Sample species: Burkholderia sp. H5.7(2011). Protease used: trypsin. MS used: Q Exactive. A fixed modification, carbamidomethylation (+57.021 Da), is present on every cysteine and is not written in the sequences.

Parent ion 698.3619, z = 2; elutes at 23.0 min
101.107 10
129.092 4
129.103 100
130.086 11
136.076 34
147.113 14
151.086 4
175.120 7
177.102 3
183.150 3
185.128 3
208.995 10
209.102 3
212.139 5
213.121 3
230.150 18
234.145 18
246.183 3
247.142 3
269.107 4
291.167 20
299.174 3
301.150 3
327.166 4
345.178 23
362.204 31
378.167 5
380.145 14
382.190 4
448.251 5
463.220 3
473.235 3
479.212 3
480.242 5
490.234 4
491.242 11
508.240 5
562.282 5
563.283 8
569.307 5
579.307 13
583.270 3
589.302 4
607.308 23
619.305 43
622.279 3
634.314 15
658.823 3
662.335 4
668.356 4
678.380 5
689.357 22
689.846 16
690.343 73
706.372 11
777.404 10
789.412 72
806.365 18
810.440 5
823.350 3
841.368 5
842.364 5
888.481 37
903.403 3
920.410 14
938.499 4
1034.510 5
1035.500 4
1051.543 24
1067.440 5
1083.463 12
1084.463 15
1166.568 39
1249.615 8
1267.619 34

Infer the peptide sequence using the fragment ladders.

In neutral form, the 2+ precursor at m/z 698.3619 has a mass of 1394.709 Da.

y ions: C-terminus first, starting mass water plus a proton (19.018):
y1 147.113: +128.095 = K
y2 234.145: +87.032 = S
y3 291.167: +57.022 = G
y4 362.204: +71.037 = A
y5 491.242: +129.038 = E
y6 562.282: +71.040 = A
y7 619.305: +57.023 = G
y8 690.343: +71.038 = A
y9 789.412: +99.069 = V
y10 888.481: +99.069 = V
y11 1051.543: +163.062 = Y
y12 1166.568: +115.025 = D
y13 1267.619: +101.051 = T
The last y ion falls 128.10 short of MH+, which corresponds to K

b series, read from the N-terminus, starting from a proton (1.007):
b2 230.150: +229.143 = a gap that may be K + T (this step gives no order)
b3 345.178: +115.028 = D
b4 508.240: +163.062 = Y
b5 607.308: +99.068 = V
b6 706.372: +99.064 = V
b? 1034.510: +328.138 = a gap, not read here
b? 1249.615: +215.105 = a gap that may be N + T, or Q + S (this step gives no order)
MH+ minus water minus the last b ion: 128.09 = K

The peptide comes out as KTDYVVAGAEAGSK, calculated mass 1394.704 Da.

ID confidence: secure, 99%
Ions assigned:
- 129.103: y1-H2O
- 690.343: y8
- 789.412: y9
- 619.305: y7
- 1166.568: y12
- 888.481: y10
- 1267.619: y13
- 136.076: Imm-Y
- 362.204: y4
- 1051.543: y11
- 607.308: b5
- 345.178: b3
- 689.357: precursor-H2O(2+)
- 291.167: y3
- 234.145: y2
- 230.150: b2
- 689.846: precursor-NH3(2+)
- 634.314: y13(2+)
- 147.113: y1
- 380.145: internal TDY
- 491.242: y5
- 130.086: y1-NH3
- 706.372: b6
- 101.107: a1
- 1249.615: b13
- 1034.510: b10
- 562.282: y6
- 378.167: internal DYV
- 508.240: b4
- 480.242: a4
- 678.380: a6
- 212.139: b2-H2O
- 327.166: b3-H2O
- 589.302: b5-H2O
- 490.234: b4-H2O
- 479.212: internal TDYV
- 301.150: y7-H2O(2+)
- 213.121: b2-NH3
- 299.174: internal VAGA
- 473.235: y5-H2O